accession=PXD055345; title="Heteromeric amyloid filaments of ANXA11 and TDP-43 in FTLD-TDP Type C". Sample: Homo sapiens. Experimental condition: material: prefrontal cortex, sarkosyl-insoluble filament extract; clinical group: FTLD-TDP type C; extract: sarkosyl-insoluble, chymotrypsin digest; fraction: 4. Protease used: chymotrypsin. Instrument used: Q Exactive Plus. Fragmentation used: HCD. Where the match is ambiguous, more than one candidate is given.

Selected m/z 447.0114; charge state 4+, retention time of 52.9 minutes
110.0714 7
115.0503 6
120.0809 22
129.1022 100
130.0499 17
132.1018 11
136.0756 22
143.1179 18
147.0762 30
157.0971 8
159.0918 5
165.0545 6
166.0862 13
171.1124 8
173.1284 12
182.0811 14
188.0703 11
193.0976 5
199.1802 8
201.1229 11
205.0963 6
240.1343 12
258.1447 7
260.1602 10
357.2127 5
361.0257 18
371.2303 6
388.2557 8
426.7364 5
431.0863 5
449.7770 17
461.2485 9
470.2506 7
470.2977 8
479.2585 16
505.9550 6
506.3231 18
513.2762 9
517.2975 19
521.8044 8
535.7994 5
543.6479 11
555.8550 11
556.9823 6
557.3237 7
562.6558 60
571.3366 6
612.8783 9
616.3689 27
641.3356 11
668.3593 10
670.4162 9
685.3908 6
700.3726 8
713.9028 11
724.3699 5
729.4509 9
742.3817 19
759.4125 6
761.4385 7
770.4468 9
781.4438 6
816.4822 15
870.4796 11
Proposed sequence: VGIARDQTKSIVEKIQ, probability 0.99
Modifications: none
Error: +0.5 ppm
Matched intensity: 51%
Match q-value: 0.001
Protein match: Reticulon-3 (RTN3, O95197)
Protein positions: 1005-1020
Specificity: one end was not made by the enzyme
Stretches of unproven order: A4-K9
What each peak is: 147.08 y1+ | 260.16 y2+ | 388.26 y3+ | 517.30 y4+ | 616.37 y5+ | 729.45 y6+ | 816.48 y7+ | 505.96 y13+++ | 543.65 y14+++ | 562.66 y15+++ | 157.10 b2+ | 130.05 y1-NH3+ | 371.23 y3-NH3+ | 713.90 y12-H2O++ | 129.10 a2+ | 143.12 int(GI-CO) | 171.11 int(GI) | 173.13 int(SI-CO) | 201.12 int(SI) | 240.13 int(EK-H2O) | 258.14 int(EK) | 357.21 int(VEK) | 470.30 int(IVEK)